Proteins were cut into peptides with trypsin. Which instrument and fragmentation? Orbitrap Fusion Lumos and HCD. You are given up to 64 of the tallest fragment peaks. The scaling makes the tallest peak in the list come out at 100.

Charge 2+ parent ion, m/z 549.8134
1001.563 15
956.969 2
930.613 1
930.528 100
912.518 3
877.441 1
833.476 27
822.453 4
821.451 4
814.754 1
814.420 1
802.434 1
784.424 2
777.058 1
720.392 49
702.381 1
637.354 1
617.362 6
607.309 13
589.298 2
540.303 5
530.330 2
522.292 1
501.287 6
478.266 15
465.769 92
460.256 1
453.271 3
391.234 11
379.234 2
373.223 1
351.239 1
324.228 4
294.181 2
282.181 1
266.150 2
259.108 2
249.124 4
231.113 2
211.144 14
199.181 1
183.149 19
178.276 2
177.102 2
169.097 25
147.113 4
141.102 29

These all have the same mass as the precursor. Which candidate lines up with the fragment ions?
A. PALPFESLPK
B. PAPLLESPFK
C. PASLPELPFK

Pick B, PAPLLESPFK.

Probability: 99%
Identified fragments: 141.102 -> a2, 147.113 -> y1, 169.097 -> b2, 183.149 -> int PL-CO, 211.144 -> int PL, 266.150 -> b3, 282.181 -> int APL, 294.181 -> y2, 324.228 -> int PLL, 351.239 -> a4, 373.223 -> y3-H2O, 379.234 -> b4, 391.234 -> y3, 453.271 -> int PLLE, 460.256 -> y4-H2O, 465.769 -> y8++, 478.266 -> y4, 501.287 -> y9++, 540.303 -> int PLLES, 589.298 -> y5-H2O, 607.309 -> y5, 637.354 -> int PLLESP, 702.381 -> y6-H2O, 720.392 -> y6, 833.476 -> y7, 912.518 -> y8-H2O, 930.528 -> y8, 1001.563 -> y9